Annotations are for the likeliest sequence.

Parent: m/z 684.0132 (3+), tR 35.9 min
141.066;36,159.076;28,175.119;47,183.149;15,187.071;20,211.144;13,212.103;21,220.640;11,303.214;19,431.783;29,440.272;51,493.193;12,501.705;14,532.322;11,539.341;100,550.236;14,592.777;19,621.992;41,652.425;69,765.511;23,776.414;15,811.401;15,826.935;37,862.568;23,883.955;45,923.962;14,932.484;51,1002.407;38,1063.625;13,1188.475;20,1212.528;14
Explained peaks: 175.119: y1 +R; 303.214: y2 +K; 440.272: y3 +H; 220.640: y3^2; 539.341: y4 +V; 652.425: y5 +I; 765.511: y6 +L; 862.568: y7 +P; 431.783: y7^2; 532.322: y10^2 +SGG; 776.414: y14^2; 826.935: y15^2 +T; 883.955: y16^2 +N; 932.484: y17^2 +P; 621.992: y17^3; 187.071: b2 +AD; 1188.475: b12; 923.962: y17-NH3^2; 159.076: a2; 183.149: internal PL-CO; 211.144: internal PL; 212.103: internal PN
Likeliest peptide: ADPNTC[Carbamidomethyl]RGDSGGPLIVHKR
ID confidence: very high
PTMs: carbamidomethylation on C6; Theoretical neutral mass: 2049.0174 Da; Precursor error: +0.2 ppm; Intensity explained: 80%; Protein match: Complement factor B (CFB, P00751); Organism: Homo sapiens; Observed mass: 2049.018 Da

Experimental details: Taxon: Homo sapiens. Experimental condition: clinical group: histologically normal; time: adult; material: gallbladder; extract: basic reversed-phase peptide fractionation; method: basic reversed-phase fractionation, LTQ Orbitrap Elite; fraction: 01. Fragmented using HCD.